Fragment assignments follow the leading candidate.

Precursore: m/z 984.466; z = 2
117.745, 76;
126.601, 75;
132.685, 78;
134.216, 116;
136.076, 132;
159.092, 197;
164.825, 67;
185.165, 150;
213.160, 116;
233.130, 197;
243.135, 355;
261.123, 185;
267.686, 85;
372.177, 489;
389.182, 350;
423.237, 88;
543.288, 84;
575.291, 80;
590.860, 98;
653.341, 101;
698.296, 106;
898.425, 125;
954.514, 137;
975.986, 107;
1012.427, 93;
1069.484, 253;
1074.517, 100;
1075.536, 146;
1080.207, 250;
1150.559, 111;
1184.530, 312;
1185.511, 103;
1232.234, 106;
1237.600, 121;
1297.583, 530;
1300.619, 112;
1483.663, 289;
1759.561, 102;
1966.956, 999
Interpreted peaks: 159.092 is imm W | 243.135 is b2 | 372.177 is b3 | 423.237 is y3 | 653.341 is b5-18 | 698.296 is y5 | 898.425 is y7 | 1069.484 is y9 | 1297.583 is y11 | 1483.663 is y12
Candidate: LEELWLDGNSLC(cam)DTFR
Conf.: almost certain
Modified residues: carbamidomethylation on C12
Formula: C86H130N22O29S
Bond coverage: 8 of 15
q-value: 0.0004
Precursor neutral mass: 1966.917 Da

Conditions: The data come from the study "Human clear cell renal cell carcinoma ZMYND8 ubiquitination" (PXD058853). The sample originates from Homo sapiens. Sample conditions: strain: HEK293T; material: cell lysate immunoprecipitate; genotype: overexpression of tagged ZMYND8, ubiquitin and SPOP. The protein sample was treated with trypsin for digestion. Which instrument? LTQ Orbitrap Elite. Fragments with a clear isotope pattern were recalculated as singly charged ions.